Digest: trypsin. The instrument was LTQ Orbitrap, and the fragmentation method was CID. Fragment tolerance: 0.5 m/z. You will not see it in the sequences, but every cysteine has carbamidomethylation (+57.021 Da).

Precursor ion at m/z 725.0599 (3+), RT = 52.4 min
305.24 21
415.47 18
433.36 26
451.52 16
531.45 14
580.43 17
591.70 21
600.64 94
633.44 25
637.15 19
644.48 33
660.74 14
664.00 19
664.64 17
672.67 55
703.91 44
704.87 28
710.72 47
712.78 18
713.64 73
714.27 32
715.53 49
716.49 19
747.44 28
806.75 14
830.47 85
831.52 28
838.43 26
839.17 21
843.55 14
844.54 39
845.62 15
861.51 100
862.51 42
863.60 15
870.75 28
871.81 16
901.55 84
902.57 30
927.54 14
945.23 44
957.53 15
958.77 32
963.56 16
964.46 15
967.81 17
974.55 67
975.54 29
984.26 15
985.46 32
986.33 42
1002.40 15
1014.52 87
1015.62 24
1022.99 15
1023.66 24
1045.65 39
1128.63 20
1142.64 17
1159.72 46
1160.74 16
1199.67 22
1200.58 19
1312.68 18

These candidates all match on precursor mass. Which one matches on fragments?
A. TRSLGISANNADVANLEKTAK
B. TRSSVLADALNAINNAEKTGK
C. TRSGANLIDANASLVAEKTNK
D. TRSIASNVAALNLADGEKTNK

B, i.e. TRSSVLADALNAINNAEKTGK. Matched ions (b and y): 10 for A, 29 for B, 4 for C and 7 for D.

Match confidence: firm, 99%
Fragment annotation:
| m/z | ion |
|---|---|
| 305.24 | y3 |
| 433.36 | y4 |
| 451.52 | b9++ |
| 531.45 | b5 |
| 580.43 | y11++ |
| 600.64 | b12++ |
| 633.44 | y6 |
| 637.15 | y12++ |
| 644.48 | b6 |
| 672.67 | y13++ |
| 714.27 | b14++ |
| 715.53 | b7 |
| 716.49 | b7 isotope |
| 747.44 | y7 |
| 806.75 | b16++ |
| 830.47 | b8 |
| 831.52 | b8 isotope |
| 861.51 | y8 |
| 862.51 | y8 isotope |
| 901.55 | b9 |
| 902.57 | b9 isotope |
| 957.53 | y9-NH3 |
| 958.77 | y19++ |
| 974.55 | y9 |
| 975.54 | y9 isotope |
| 985.46 | b19++ |
| 1014.52 | b20++ or b10 |
| 1045.65 | y10 |
| 1128.63 | b11 |
| 1142.64 | y11-NH3 |
| 1159.72 | y11 |
| 1160.74 | y11 isotope |
| 1199.67 | b12 |
| 1200.58 | b12 isotope |
| 1312.68 | b13 |